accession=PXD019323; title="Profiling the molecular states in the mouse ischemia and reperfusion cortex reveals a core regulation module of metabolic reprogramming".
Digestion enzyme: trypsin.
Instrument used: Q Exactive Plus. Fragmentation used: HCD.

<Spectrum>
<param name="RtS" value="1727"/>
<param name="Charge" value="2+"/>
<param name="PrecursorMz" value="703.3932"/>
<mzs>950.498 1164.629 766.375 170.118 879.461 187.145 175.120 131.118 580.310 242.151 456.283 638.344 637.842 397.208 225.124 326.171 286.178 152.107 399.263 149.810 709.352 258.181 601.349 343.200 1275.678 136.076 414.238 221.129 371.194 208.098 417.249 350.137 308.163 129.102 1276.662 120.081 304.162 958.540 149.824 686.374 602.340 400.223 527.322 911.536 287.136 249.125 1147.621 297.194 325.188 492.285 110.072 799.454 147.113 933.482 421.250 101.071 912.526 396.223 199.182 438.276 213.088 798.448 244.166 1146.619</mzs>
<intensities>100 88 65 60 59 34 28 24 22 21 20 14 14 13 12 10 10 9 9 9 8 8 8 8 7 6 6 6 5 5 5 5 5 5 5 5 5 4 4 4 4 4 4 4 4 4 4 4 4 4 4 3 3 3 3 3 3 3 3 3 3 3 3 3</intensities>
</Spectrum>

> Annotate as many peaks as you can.
101.071 imm. Q
136.076 imm. Y
175.120 y(1)
225.124 b(2)-17
242.151 b(2)
258.181 internal-K(+86.04)A-28
286.178 internal-K(+86.04)A
287.136 y(2)-17
304.162 y(2)
343.200 internal-QK(+86.04)
350.137 internal-GEY
371.194 internal-ALGE
399.263 internal-K(+86.04)AL
400.223 y(3)-17
414.238 internal-QK(+86.04)A
417.249 y(3)
438.276 b(3)-18
456.283 b(3)
527.322 b(4)
580.310 y(4)
637.842 y(10)-18^2
638.344 y(10)-18^2 iso1
709.352 y(5)
766.375 y(6)
879.461 y(7)
950.498 y(8)
1146.619 y(9)-18
1147.621 y(9)-18 iso1
1164.629 y(9)

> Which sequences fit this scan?
IQK(+86.04)ALGEYLER (90%)

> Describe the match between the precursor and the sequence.
The m/z calculates to 703.3879, so the error is +7.5 ppm.